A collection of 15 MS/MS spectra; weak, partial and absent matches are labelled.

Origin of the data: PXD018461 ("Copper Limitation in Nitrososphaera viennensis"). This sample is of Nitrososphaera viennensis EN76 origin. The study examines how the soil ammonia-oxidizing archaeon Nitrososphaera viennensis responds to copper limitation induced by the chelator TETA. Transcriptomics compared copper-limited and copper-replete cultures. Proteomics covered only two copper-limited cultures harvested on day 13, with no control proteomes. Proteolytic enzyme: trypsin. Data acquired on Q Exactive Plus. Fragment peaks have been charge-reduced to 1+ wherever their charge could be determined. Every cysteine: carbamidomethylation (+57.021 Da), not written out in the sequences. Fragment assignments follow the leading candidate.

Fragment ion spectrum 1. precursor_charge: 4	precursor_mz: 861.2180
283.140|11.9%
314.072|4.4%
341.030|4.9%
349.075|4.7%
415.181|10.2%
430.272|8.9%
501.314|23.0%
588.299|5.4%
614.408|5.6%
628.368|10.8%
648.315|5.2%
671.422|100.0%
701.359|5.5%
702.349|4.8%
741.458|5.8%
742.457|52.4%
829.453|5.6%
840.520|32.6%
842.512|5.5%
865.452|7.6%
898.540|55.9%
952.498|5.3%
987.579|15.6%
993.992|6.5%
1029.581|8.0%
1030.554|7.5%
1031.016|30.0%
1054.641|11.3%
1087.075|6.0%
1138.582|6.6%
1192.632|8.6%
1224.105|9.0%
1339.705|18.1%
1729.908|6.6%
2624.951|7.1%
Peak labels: {"701.359": "y7", "829.453": "y8", "1029.581": "y10", "1192.632": "y11", "1339.705": "y12", "1729.908": "y16", "865.452": "y16²⁺", "1087.075": "y21²⁺", "628.368": "b6", "741.458": "b7", "840.520": "b8", "987.579": "b9", "283.140": "internal PNA"}
Best hit: SLKDAILVFPNAIGSSVGAYVFYSLKEAGTAPR
How sure: fairly high, 90%
Not ruled out: nothing close
Formula: C159H249N39O46; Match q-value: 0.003

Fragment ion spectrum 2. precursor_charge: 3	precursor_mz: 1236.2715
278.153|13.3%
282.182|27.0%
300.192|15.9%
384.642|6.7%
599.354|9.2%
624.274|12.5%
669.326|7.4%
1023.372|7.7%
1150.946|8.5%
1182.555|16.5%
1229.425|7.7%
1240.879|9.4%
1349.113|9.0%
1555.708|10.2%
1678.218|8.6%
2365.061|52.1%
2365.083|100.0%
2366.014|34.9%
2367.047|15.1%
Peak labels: {"278.153": "y2", "1182.555": "y20²⁺", "300.192": "b3", "599.354": "b5", "282.182": "b3-H2O", "624.274": "internal PPYHE"}
Best hit: IVSLWGADAVAFIPPYHEYNEDTLAALEDLDMK
How sure: low, 60%
Not ruled out: nothing close

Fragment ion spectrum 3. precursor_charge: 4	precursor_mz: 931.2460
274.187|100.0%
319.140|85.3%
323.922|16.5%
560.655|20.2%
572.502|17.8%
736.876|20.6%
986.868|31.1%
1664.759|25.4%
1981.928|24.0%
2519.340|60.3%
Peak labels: {"274.187": "y2", "736.876": "b13²⁺"}
Best hit: QPMLQALQDAKM(+15.99)TPQEVDKIILIGGPTRMPMVR
How sure: very low, 20%
Not ruled out: QPM(+15.99)LQALQDAKMTPQEVDKIILIGGPTRMPMVR [very low, 20%]; QPMLQALQDAKMTPQEVDKIILIGGPTRM(+15.99)PMVR [very low, 15%]; QPMLQALQDAKMTPQEVDKIILIGGPTRMPM(+15.99)VR [very low, 10%]

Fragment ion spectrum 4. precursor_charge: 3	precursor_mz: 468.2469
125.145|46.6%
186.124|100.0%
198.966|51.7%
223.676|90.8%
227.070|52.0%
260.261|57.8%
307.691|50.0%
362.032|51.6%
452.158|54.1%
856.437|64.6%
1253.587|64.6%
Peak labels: {"856.437": "y7", "186.124": "a2"}
Best hit: NVPHVAHEMLQK
How sure: low, 40%
Not ruled out: nothing close

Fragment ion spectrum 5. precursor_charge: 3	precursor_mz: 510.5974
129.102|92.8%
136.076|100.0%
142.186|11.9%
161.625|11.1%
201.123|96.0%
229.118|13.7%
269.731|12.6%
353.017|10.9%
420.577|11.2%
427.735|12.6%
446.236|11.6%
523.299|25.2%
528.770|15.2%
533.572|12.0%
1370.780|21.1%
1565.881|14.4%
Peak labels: {"523.299": "y5", "229.118": "b2", "129.102": "y1-H2O", "201.123": "a2", "136.076": "imm Y"}
Best hit: DILKMDQYPHAAK
How sure: low, 60%
Not ruled out: nothing close

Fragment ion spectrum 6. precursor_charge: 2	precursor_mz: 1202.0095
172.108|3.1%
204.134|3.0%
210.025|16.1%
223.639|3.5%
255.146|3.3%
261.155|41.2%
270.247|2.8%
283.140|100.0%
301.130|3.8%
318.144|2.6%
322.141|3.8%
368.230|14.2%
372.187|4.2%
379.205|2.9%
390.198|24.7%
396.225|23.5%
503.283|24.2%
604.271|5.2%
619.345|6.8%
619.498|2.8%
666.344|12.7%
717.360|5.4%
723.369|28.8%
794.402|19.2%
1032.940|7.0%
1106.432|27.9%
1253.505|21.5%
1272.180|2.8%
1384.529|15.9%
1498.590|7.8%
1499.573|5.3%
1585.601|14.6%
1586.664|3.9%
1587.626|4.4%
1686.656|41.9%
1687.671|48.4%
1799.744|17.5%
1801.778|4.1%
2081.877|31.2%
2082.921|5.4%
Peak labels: none
Best hit: unassigned

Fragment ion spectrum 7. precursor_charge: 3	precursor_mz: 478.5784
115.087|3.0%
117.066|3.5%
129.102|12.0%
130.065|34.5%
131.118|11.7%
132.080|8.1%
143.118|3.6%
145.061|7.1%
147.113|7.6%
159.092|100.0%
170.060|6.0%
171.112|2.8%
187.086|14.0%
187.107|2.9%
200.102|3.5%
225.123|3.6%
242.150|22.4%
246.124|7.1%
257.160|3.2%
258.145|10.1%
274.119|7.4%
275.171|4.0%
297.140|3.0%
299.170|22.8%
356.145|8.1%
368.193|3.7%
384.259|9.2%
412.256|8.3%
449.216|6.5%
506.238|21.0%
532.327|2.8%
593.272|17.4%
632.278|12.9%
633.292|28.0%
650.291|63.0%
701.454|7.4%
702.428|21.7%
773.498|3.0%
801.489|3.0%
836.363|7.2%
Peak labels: {"147.113": "y1", "258.145": "b2", "257.160": "b4²⁺", "129.102": "y1-H2O", "159.092": "imm W"}
Best hit: EKVRCWEADIK
How sure: low, 40%
Not ruled out: nothing close

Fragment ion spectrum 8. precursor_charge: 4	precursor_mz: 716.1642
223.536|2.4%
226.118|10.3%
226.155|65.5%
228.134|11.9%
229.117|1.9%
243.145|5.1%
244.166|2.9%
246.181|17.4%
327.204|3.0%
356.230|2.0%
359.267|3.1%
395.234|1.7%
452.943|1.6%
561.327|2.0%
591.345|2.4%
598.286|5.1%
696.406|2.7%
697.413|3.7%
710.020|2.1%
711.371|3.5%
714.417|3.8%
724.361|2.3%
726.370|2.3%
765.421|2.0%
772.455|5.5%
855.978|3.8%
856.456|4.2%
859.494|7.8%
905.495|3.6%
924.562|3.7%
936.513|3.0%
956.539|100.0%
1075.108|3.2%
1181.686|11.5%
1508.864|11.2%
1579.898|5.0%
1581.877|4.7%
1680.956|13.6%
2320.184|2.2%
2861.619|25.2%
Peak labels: none
Best hit: no confident match

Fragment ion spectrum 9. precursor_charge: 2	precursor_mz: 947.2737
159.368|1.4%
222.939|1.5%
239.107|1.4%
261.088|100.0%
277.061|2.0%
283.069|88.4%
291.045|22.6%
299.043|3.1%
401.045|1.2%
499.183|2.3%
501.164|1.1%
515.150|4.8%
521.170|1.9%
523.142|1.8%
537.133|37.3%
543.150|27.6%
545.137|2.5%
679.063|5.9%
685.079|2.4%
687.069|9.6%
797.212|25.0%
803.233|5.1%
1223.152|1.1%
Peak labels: none
Best hit: no reliable match

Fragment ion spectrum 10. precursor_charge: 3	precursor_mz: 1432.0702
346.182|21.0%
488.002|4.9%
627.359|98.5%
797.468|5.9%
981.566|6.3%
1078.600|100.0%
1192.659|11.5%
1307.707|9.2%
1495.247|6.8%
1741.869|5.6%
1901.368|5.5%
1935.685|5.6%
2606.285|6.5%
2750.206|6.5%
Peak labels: {"346.182": "y3", "627.359": "y6", "797.468": "y8", "981.566": "y10", "1078.600": "y11", "1192.659": "y12"}
Best hit: MNSSNTIYFLQTDVKPVVLAAFNSSLFNNPPSGIPAIGNR
How sure: low, 60%
Not ruled out: nothing close

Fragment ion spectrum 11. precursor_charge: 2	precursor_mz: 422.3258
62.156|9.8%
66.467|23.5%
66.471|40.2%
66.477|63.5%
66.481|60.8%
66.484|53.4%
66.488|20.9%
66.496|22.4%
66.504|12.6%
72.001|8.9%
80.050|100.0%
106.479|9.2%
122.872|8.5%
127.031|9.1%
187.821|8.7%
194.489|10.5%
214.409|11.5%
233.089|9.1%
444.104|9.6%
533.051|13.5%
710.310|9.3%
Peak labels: none
Best hit: unassigned

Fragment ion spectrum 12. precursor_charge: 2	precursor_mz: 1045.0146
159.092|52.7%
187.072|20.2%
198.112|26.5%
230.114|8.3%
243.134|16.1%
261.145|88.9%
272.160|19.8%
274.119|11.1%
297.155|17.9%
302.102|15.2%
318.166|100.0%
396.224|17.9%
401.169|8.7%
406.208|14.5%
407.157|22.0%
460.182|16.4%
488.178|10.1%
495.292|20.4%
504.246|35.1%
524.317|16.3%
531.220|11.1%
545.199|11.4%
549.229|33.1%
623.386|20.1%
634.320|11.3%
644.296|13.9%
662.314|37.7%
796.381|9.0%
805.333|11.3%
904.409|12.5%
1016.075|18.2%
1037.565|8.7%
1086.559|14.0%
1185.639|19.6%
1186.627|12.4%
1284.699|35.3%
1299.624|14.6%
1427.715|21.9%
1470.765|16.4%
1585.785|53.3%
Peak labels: none
Best hit: no confident match

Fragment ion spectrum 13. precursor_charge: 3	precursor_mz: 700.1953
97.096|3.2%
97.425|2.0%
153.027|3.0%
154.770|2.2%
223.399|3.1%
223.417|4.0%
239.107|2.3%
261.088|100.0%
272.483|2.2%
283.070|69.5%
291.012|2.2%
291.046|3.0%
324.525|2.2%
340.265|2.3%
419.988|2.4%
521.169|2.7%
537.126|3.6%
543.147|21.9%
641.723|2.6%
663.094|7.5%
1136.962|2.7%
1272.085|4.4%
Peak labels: none
Best hit: unassigned

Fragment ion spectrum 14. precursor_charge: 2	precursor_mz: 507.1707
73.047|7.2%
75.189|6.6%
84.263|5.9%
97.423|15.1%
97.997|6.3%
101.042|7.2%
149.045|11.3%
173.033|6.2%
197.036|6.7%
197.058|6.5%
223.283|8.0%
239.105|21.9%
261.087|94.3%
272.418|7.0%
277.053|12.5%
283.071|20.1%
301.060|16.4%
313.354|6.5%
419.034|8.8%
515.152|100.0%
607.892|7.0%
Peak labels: none
Best hit: no confident match

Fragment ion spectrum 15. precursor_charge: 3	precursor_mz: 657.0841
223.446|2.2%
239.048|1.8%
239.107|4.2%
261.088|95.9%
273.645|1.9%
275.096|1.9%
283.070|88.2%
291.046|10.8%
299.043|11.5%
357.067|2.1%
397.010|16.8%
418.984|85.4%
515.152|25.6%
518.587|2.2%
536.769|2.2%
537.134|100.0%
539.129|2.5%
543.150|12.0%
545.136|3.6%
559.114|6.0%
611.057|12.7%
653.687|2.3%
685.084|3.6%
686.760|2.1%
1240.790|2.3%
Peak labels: none
Best hit: unidentified